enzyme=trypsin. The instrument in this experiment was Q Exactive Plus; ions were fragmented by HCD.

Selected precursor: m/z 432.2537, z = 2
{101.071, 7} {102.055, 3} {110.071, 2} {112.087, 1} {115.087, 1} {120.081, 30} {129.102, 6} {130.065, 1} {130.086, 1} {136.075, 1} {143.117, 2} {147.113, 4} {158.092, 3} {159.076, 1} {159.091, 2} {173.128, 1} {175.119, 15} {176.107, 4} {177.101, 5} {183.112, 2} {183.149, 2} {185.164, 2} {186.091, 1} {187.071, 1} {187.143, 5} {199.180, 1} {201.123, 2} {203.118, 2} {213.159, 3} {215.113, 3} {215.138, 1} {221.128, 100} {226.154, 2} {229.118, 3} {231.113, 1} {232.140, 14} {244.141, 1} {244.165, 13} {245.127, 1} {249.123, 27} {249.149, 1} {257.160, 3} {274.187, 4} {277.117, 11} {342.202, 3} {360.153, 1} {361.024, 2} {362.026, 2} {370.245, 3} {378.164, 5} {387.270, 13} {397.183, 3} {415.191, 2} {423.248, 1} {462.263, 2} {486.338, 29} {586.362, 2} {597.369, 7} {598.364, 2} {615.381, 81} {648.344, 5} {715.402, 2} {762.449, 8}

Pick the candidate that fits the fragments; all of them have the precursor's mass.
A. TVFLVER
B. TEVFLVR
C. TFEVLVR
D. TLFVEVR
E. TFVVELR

It is C, TFEVLVR. How many b and y ions match? 3 for A, 4 for B, 8 for C, 4 for D and 4 for E.

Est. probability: 99%
Annotated peaks: 102.055 [imm. E] | 112.087 [imm. R-NH3] | 120.081 [imm. F] | 158.092 [y1-NH3+] | 175.119 [y1+] | 185.164 [int(VL-CO)] | 201.123 [int(EV-CO)] | 213.159 [int(VL)] | 221.128 [a2+] | 229.118 [int(EV)] | 231.113 [b2-H2O+] | 249.123 [b2+] | 257.160 [y2-NH3+] | 274.187 [y2+] | 277.117 [int(FE)] | 342.202 [int(EVL)] | 360.153 [b3-H2O+] | 370.245 [y3-NH3+] | 378.164 [b3+] | 387.270 [y3+] | 423.248 [parent-H2O++] | 486.338 [y4+] | 597.369 [y5-H2O+] | 615.381 [y5+] | 762.449 [y6+]